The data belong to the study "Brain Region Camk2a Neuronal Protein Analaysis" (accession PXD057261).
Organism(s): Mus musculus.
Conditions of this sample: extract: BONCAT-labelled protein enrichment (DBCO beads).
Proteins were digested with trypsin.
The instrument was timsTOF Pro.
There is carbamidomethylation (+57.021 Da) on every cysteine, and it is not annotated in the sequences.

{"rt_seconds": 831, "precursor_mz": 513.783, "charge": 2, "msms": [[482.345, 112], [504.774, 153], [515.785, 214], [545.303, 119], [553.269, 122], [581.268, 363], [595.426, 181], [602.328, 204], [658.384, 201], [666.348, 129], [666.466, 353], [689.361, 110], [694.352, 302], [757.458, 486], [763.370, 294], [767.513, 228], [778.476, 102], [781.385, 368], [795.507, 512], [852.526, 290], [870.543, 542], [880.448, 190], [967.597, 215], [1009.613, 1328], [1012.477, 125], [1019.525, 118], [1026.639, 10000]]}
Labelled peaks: 581.27 b6, 694.35 b7, 781.39 b8, 880.45 b9, 763.37 b8-18, 553.27 a6, 504.77 precursor-18^2+
Suggested sequence: QGQD[Dehydrated]GLLSVK (unlikely); alternatively QGQDGLLS[Dehydrated]VK (unlikely)
Too few site-determining ions to place the modification firmly.
Measured neutral mass: 1025.551 Da